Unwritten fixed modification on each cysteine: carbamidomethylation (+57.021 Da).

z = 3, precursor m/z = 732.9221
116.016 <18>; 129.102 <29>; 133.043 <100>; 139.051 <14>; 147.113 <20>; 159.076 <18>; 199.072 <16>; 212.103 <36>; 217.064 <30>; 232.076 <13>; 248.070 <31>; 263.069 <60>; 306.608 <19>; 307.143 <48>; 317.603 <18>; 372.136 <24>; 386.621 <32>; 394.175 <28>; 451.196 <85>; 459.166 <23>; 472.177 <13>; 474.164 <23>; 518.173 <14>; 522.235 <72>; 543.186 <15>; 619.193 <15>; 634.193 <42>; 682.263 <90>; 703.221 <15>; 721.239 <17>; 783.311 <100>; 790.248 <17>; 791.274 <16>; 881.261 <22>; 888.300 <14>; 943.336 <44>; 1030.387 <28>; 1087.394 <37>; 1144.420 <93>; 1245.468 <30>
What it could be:
1) M(ox)DPNCSCATGGSCTCAGSCK (0.99)
Monoisotopic mass: 2195.7469 Da | Error: -1.1 ppm | Backbone bonds with an ion: 17 of 19 | From protein: Metallothionein-1E (MT1E, P04732) | Observed mass: 2195.744 Da | Order not shown by the fragments: M1-D2, P3-N4
Ion assignments: 147.113 y1+ +K; 307.143 y2+ +C; 394.175 y3+ +S; 451.196 y4+ +G; 522.235 y5+ +A; 682.263 y6+ +C; 783.311 y7+ +T; 943.336 y8+ +C; 472.177 y8++; 1030.387 y9+ +S; 1087.394 y10+ +G; 1144.420 y11+ +G; 1245.468 y12+ +T; 263.069 b2+ +M(ox)D; 474.164 b4+ +PN; 634.193 b5+ +C; 721.239 b6+ +S; 881.261 b7+ +C; 129.102 y1-H2O+; 199.072 b2-CH4SO+; 703.221 b6-H2O+; 888.300 b8-CH4SO+; 159.076 internal-TG; 212.103 internal-PN; 232.076 internal-CA; 248.070 internal-CS; 372.136 internal-PNC; 459.166 internal-PNCS; 619.193 internal-PNCSC; 133.043 immonium C(cam)

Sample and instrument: Organism(s): Homo sapiens. Sample details: strain: U2OS; material: cells; genotype: TMEM55B wild type-GFP expression (adenovirus); extract: GFP pull-down, gel band, chymotrypsin digest. The measurements used Orbitrap Fusion Lumos as the mass spectrometer and HCD for fragmentation.